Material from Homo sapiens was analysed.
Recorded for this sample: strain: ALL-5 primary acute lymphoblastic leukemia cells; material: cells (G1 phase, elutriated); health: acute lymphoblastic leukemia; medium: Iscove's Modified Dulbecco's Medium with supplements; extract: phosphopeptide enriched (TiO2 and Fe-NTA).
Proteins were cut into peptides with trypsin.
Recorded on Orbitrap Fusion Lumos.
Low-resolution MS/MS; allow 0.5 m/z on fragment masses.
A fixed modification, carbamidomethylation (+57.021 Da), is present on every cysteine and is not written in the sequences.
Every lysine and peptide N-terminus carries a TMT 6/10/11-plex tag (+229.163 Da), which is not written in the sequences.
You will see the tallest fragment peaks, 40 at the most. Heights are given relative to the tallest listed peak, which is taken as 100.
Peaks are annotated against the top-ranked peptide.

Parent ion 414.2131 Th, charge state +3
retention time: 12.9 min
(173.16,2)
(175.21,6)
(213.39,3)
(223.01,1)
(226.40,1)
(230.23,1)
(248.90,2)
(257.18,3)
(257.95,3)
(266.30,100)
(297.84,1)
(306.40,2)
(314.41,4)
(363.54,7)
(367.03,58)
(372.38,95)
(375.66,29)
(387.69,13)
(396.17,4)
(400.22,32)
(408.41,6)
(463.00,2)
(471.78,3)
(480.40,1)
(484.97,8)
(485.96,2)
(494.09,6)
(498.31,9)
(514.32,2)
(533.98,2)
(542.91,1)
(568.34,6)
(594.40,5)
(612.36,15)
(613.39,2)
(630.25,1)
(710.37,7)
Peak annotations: 175.21 (y1) | 375.66 (y3) | 266.30 (y4++) | 463.00 (y7++) | 710.37 (b4) | 533.98 (b7++) | 612.36 (b4-H3PO4) | 484.97 (b7-H3PO4++) | 408.41 (prec-H2O+++)
Proposed sequence: SES(+79.97)PRLSR
Reliability: 0.55
Other possibilities: S(+79.97)ESPRLSR, 0.25; SESPRLS(+79.97)R, 0.05
Measured neutral mass: 1239.617 Da